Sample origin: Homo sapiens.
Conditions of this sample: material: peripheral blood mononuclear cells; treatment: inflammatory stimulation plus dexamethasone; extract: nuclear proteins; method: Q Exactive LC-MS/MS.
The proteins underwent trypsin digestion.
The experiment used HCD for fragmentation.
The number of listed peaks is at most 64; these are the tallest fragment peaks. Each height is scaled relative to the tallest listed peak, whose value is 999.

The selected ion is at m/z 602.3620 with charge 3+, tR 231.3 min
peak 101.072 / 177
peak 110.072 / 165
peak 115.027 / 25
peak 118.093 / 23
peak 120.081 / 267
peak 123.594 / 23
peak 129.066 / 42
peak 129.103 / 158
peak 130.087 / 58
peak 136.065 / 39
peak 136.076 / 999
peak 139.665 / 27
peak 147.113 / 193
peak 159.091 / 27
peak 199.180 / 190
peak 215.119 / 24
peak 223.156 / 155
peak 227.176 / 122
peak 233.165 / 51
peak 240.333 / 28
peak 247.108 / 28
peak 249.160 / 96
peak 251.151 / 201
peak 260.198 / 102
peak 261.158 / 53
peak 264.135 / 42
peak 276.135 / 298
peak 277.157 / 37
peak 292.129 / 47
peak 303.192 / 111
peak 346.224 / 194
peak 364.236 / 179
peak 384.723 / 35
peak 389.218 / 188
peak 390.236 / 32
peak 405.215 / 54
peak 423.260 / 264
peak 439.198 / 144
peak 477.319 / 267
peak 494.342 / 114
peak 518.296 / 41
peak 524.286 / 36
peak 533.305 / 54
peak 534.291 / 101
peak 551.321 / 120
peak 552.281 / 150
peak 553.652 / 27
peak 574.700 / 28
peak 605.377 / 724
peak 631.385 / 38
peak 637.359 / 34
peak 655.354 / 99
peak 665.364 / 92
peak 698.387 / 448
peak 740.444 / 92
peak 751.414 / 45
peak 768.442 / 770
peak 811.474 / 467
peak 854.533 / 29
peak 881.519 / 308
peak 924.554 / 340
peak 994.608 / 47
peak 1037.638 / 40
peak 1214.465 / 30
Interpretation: HILLQYLILFQYLK (secure, 99%)
Calculated monoisotopic mass: 1804.0651 Da; Explained intensity: 91%; Protein's organism: Homo sapiens; Neutral mass: 1804.064 Da; Order not fixed by the main ion series: H1-I2
Fragment matches: 136.08 (immonium Y), 768.44 (b6), 605.38 (b5), 811.47 (y6), 698.39 (y5), 924.55 (y7), 881.52 (b7), 276.14 (int FQ), 477.32 (b4), 120.08 (immonium F), 423.26 (y3), 251.15 (b2), 346.22 (b3-H2O), 147.11 (y1), 199.18 (int IL-CO), 389.22 (int LFQ), 364.24 (b3), 101.07 (immonium Q), 110.07 (immonium H), 129.10 (y1-H2O), 223.16 (a2), 552.28 (int LFQY), 439.20 (int FQY), 227.18 (int IL), 551.32 (y4), 303.19 (b5^2), 260.20 (y2), 534.29 (y4-NH3), 249.16 (int YL-CO), 740.44 (a6), 130.09 (y1-NH3), 533.31 (y4-H2O), 405.22 (int LQY), 261.16 (int LF), 233.17 (int LF-CO), 292.13 (int QY), 994.61 (b8), 751.41 (b6-NH3), 264.14 (int QY-CO), 518.30 (int LLQY), 1037.64 (y8), 277.16 (int YL), 384.72 (b6^2), 390.24 (int YLI)